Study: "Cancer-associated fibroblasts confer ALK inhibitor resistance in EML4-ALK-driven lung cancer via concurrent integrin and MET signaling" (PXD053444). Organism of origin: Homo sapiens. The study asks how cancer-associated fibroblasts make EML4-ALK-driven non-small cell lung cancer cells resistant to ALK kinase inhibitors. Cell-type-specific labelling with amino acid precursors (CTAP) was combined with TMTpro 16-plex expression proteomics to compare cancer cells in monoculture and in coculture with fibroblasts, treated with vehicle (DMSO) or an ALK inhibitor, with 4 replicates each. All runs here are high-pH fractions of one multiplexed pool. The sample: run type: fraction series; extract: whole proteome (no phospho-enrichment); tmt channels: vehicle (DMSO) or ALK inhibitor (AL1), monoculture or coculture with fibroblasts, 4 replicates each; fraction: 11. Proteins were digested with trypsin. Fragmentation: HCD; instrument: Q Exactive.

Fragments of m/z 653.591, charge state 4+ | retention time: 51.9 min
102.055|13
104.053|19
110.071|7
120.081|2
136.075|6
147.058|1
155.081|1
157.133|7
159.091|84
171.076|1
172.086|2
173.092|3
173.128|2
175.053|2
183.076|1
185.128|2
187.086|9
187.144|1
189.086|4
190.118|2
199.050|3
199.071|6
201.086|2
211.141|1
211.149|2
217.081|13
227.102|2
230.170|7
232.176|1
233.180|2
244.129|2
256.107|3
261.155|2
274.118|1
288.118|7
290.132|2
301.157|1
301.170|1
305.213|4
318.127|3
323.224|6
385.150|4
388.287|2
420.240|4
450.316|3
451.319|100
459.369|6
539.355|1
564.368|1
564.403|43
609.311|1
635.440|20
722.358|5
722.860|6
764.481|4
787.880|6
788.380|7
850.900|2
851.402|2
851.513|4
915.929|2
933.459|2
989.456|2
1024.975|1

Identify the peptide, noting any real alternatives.
  [TMTpro]-DNTRPGANSPEMWSEAIK[TMTpro]: 0.99

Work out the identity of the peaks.
451.32 y1
564.40 y2
635.44 y3
764.48 y4
851.51 y5
420.24 b1
609.31 b9^2
722.36 b11^2
787.88 b12^2
915.93 b14-NH3^2
155.08 internal-PG
157.13 internal-AI-CO
173.09 internal-EA-CO
183.08 internal-EA-H2O
185.13 internal-AI
189.09 internal-SE-CO
199.07 internal-SE-H2O
201.09 internal-EA
217.08 internal-SE
227.10 internal-PE
256.11 internal-WS-H2O
274.12 internal-WS
288.12 internal-SEA
290.13 internal-MW-CO
318.13 internal-MW
102.06 imm E
104.05 imm M
159.09 imm W
305.21 intact tag
722.86 b11^2+i
788.38 b12^2+i

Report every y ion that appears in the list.
y1, y2, y3, y4 and y5.